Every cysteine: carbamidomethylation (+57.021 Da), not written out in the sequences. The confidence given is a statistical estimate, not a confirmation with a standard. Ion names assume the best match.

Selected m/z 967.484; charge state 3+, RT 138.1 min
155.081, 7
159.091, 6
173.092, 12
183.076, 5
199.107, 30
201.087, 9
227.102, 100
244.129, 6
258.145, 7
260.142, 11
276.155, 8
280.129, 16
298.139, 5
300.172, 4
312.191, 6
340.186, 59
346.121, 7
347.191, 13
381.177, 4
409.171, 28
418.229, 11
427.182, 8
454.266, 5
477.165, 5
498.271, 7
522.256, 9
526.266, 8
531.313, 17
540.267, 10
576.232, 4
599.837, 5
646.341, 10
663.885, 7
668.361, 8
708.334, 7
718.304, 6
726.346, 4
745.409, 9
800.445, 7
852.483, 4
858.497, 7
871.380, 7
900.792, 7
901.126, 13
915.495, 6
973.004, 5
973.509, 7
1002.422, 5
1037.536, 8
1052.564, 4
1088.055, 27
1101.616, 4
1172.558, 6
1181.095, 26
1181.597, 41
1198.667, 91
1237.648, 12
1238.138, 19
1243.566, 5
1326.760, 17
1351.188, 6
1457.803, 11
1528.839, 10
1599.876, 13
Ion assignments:
276.155  y2 +EK
347.191  y3 +A
418.229  y4 +A
531.313  y5 +L
646.341  y6 +D
745.409  y7 +V
858.497  y8 +I
1101.616  y11 +GSV
1198.667  y12 +P
599.837  y12++
1326.760  y13 +K
663.885  y13++
1457.803  y14 +M
1528.839  y15 +A
1599.876  y16 +A
800.445  y16++
915.495  y18++ +MV
973.004  y19++ +D
1037.536  y20++ +E
1088.055  y21++ +T
1181.095  y22++ +W
1237.648  y23++ +L
900.792  y25+++ +PE
201.087  b2 +EA
298.139  b3 +P
427.182  b4 +E
540.267  b5 +L
726.346  b6 +W
258.145  y2-H2O
183.076  b2-H2O
280.129  b3-H2O
409.171  b4-H2O
522.256  b5-H2O
708.334  b6-H2O
173.092  a2
155.081  PG internal
199.107  PE-CO internal
227.102  PE internal
244.129  GSV internal
260.142  MK internal
300.172  LW internal
340.186  PEL internal
454.266  PGSVI internal
477.165  TEDM internal
526.266  PELW internal
159.091  imm. W
901.126  y25+++ 13C
973.509  y19++ 13C
1181.597  y22++ 13C
Possible identities:
1. EAPELWTEDMVAAMKPGSVIVDLAAEK [confident, 99%]
Modifications: none; Formula: C128H206N30O42S2; Explained intensity: 88%; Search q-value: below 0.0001; Protein: NAD(P) transhydrogenase subunit alpha (pntA, Q5LPM8); Order taken from the database: E1-A2, M10-V11, G17-V19, E26-K27

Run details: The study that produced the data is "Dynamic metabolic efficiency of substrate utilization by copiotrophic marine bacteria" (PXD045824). The study covers Alteromonas macleodii and Ruegeria pomeroyi DSS-3. The sample: strain: DSS-3; material: cells; medium: acetate. Enzyme: trypsin. Instrument | Orbitrap Fusion.